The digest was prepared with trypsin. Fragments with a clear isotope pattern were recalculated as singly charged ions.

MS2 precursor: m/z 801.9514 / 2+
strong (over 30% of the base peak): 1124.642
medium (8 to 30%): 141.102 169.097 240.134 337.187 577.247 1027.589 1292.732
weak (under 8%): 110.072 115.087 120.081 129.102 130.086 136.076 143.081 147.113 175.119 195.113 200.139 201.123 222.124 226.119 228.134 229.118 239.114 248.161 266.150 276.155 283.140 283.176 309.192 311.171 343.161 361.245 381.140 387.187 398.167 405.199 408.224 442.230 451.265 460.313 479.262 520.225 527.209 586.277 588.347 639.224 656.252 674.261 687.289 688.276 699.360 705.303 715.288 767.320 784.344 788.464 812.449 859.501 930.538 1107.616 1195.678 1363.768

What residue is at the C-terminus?
R, arginine.

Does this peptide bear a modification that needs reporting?
Modifications to report: none.

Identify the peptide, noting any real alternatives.
AAPAPAPPAASLAQLTR (almost certain, 99%)

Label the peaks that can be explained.
a2 115.09; AP-CO internal 141.10; b2 143.08; AP internal 169.10; y1 175.12; PP internal 195.11; SL internal 201.12; b3-H2O 222.12; b3 240.13; PAP internal 266.15; a4 283.18; b4 311.17; APAP internal 337.19; b5 408.22; a6 451.27; b6 479.26; y5 588.35; y7 788.46; y8 859.50; y9 930.54; y10 1027.59; y11-NH3 1107.62; y11 1124.64; y12 1195.68; y13 1292.73; y14 1363.77

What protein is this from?
Nonsense-mediated mRNA decay factor SMG8 (LOC118269743, A0A9R0D5W7, Spodoptera frugiperda), residues 733 to 749.